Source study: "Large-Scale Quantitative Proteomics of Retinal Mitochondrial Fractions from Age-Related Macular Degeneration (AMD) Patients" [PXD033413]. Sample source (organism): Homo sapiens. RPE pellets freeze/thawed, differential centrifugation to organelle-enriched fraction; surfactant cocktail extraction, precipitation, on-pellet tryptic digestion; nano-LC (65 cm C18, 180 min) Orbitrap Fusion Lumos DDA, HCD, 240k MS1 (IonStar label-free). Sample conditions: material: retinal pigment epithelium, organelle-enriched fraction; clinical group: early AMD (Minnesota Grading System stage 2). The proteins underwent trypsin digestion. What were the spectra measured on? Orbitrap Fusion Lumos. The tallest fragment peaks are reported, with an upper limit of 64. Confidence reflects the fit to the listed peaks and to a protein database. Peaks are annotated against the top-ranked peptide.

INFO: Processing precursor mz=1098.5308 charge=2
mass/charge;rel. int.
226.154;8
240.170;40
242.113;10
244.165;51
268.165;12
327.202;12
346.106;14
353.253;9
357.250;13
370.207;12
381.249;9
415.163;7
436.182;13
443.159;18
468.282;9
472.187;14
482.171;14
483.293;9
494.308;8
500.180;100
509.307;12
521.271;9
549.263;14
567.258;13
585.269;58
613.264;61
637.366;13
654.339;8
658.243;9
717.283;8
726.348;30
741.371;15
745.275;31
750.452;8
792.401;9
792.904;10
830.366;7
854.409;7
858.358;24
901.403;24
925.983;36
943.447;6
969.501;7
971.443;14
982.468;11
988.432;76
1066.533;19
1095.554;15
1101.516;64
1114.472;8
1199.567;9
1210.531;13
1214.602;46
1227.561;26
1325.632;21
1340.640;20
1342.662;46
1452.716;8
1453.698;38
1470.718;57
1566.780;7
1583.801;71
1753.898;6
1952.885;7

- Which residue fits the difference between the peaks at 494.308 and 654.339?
  The two peaks differ by 160.031; this matches cysteine (C) with carbamidomethylation, residue mass 160.031.

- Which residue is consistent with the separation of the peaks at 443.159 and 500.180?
  They sit 57.021 apart, and that matches glycine (G) (residue mass 57.021).

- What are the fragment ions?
  244.165 -> y(2) +PK | 357.250 -> y(3) +L | 494.308 -> y(4) +H | 654.339 -> y(5) +C[+57.0215] | 741.371 -> y(6) +S | 901.403 -> y(7) +C[+57.0215] | 988.432 -> y(8) +S | 1101.516 -> y(9) +L | 1214.602 -> y(10) +L | 1342.662 -> y(11) +Q | 1470.718 -> y(12) +Q | 1583.801 -> y(13) +I | 792.401 -> y(13)++ | 1753.898 -> y(15) +GI | 925.983 -> y(16)++ +P | 969.501 -> y(17)++ +S | 346.106 -> b(3) +[-17.0265]-QM[+15.9949]S | 443.159 -> b(4) +P | 500.180 -> b(5) +G | 613.264 -> b(6) +I | 726.348 -> b(7) +I | 854.409 -> b(8) +Q | 982.468 -> b(9) +Q | 1095.554 -> b(10) +L | 1952.885 -> b(17) | 226.154 -> y(2)-H2O | 1325.632 -> y(11)-NH3 | 1452.716 -> y(12)-H2O | 1453.698 -> y(12)-NH3 | 1566.780 -> y(13)-NH3 | 436.182 -> b(5)-CH4SO | 482.171 -> b(5)-H2O | 549.263 -> b(6)-CH4SO | 415.163 -> a(4) | 472.187 -> a(5) | 585.269 -> a(6) | 1066.533 -> prec-CH4SO++ | 242.113 -> int(SPG) | 268.165 -> int(PGI) | 370.207 -> int(IQQ) | 381.249 -> int(PGII) | 483.293 -> int(IIQQ) | 509.307 -> int(PGIIQ) | 637.366 -> int(PGIIQQ) | 792.904 -> y(13)++ isotope

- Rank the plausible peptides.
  {"[-17.0265]-QM[+15.9949]SPGIIQQLLSC[+57.0215]SC[+57.0215]HLPK": "high"}

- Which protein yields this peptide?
  Zinc transporter ZIP12 (SLC39A12, Q504Y0), residues 335 to 353.

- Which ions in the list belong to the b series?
  b3, b4, b5, b6, b7, b8, b9, b10 and b17.